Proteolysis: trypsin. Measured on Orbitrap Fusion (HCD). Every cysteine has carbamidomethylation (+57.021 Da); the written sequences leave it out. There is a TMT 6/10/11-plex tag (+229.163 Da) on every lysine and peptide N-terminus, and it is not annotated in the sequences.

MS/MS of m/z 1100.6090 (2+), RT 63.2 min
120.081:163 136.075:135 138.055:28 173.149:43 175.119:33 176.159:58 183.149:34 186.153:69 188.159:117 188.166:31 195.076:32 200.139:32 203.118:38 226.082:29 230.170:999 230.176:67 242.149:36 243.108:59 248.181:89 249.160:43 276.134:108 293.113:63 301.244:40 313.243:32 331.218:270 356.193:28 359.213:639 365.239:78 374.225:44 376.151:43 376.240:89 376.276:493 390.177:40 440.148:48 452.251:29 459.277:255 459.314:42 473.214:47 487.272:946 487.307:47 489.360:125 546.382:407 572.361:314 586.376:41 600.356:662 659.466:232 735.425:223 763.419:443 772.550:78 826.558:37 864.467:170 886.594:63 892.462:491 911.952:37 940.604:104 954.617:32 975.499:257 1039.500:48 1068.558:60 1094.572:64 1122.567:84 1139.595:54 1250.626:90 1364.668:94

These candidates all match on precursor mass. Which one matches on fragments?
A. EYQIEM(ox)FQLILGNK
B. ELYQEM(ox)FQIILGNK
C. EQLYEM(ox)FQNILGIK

Pick C, EQLYEM(ox)FQNILGIK.

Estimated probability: 99%
What each peak is: {"120.081": "imm(F)", "136.075": "imm(Y)", "230.170": "intact tag", "242.149": "internal-QL", "243.108": "internal-QN", "276.134": "internal-FQ", "293.113": "internal-YE", "331.218": "a1", "356.193": "internal-QNI", "359.213": "b1", "376.276": "y1", "390.177": "internal-FQN", "440.148": "internal-YEM(ox)", "459.277": "a2", "487.272": "b2", "489.360": "y2", "546.382": "y3", "572.361": "a3", "600.356": "b3", "659.466": "y4", "735.425": "a4", "763.419": "b4", "772.550": "y5", "864.467": "a5", "886.594": "y6", "892.462": "b5", "975.499": "b6-CH4SO", "1039.500": "b6", "1122.567": "b7-CH4SO", "1250.626": "b8-CH4SO", "1364.668": "b9-CH4SO"}